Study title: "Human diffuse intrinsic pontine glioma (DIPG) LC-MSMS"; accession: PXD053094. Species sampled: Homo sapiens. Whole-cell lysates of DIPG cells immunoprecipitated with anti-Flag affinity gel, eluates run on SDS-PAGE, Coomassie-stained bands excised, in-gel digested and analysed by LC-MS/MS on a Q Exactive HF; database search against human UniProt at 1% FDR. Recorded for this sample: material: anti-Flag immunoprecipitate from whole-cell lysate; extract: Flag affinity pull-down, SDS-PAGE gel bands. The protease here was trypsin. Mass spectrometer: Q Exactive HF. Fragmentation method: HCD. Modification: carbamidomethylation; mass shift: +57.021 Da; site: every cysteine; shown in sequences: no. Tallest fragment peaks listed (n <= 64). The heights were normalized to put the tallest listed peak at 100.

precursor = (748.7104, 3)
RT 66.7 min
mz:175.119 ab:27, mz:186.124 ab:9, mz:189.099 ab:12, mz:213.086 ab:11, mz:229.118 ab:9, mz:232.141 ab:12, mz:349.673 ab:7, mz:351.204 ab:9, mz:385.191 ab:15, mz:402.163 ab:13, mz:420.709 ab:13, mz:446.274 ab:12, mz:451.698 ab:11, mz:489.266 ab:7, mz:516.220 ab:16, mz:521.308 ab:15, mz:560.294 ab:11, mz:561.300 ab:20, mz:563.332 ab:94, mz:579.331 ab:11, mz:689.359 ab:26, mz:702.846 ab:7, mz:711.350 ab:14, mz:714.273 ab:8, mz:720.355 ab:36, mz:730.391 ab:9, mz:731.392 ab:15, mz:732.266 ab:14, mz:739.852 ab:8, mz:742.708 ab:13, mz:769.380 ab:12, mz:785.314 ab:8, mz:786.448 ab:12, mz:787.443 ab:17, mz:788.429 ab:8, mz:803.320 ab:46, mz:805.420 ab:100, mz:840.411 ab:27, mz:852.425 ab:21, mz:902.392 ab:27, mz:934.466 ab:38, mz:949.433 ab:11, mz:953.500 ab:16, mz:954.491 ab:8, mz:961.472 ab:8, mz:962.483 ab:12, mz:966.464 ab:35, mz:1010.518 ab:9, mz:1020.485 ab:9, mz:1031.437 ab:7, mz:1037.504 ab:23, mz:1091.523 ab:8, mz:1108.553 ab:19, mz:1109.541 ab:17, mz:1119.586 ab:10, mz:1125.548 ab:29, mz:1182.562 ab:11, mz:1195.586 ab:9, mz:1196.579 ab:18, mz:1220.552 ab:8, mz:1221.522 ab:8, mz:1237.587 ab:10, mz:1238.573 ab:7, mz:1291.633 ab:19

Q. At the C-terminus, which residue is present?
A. Arginine, symbol R.

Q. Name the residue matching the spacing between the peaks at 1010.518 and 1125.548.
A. The match is aspartate (D): gap 115.030, residue mass 115.027.

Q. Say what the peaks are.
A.
175.12 y1
349.67 b6^2+
385.19 b7^2+
420.71 b8^2+
560.29 y10^2+
579.33 y5
711.35 b14-18^2+
720.36 b14^2+
742.71 precursor-18^3+
769.38 b7
805.42 y7
840.41 b8
934.47 y8
953.50 b9
1010.52 b10
1119.59 y10
1125.55 b11
1182.56 b12
1291.63 y12

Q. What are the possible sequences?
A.
1) RHEGFAAALGDGKEPEGIFSR 99%

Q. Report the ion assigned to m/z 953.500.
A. m/z 953.500 is due to b9, that is, the first 9 residues (RHEGFAAAL), charge 1+.

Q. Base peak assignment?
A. The signal at m/z 805.420 corresponds to y7, namely the last 7 residues (PEGIFSR), charge 1+.

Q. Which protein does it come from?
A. Large ribosomal subunit protein bL20m (MRPL20, Q9BYC9), residues 124 to 144.